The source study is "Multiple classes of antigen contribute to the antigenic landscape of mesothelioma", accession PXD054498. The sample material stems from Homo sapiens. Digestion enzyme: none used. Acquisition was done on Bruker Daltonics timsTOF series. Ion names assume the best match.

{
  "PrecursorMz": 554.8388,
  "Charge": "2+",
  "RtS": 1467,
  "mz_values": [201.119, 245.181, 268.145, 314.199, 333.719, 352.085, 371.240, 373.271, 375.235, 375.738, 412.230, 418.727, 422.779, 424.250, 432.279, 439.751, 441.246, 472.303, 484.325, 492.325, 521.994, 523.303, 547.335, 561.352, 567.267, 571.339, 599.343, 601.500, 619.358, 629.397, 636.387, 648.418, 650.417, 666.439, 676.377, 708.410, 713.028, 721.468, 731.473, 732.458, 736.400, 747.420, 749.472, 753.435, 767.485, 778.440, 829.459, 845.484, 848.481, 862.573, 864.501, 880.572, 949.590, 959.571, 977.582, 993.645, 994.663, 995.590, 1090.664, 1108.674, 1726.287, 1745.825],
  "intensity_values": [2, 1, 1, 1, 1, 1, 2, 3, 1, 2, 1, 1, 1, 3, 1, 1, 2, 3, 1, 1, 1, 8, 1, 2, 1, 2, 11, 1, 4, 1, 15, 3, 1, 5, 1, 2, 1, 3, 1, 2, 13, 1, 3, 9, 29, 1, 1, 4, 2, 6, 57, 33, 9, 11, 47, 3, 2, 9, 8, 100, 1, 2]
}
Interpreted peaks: 245.18 is y2 +LL, 373.27 is y3 +K, 666.44 is y5 +RH, 333.72 is y5²⁺, 767.49 is y6 +T, 880.57 is y7 +L, 993.65 is y8 +L, 599.34 is b5, 736.40 is b6 +H, 864.50 is b7 +K, 977.58 is b8 +L, 492.33 is y4-H2O, 749.47 is y6-H2O, 375.24 is y6-H2O²⁺, 375.74 is y6-NH3²⁺, 862.57 is y7-H2O, 432.28 is y7-NH3²⁺, 424.25 is b7-NH3²⁺, 959.57 is b8-H2O, 201.12 is a2, 314.20 is a3, 708.41 is a6, 949.59 is a8, 1108.67 is precursor, 371.24 is internal LTR, 484.33 is internal LLTR, 523.30 is internal TRHK, 994.66 is y8 M+1
Likeliest peptide: DLLTRHKLL [very strong]
Elemental formula: C50H89N15O13; Calculated monoisotopic mass: 1107.6764 Da; Share of listed intensity explained: 80%; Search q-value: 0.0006; Precursor neutral mass: 1107.663 Da; Residues the ladder does not order: none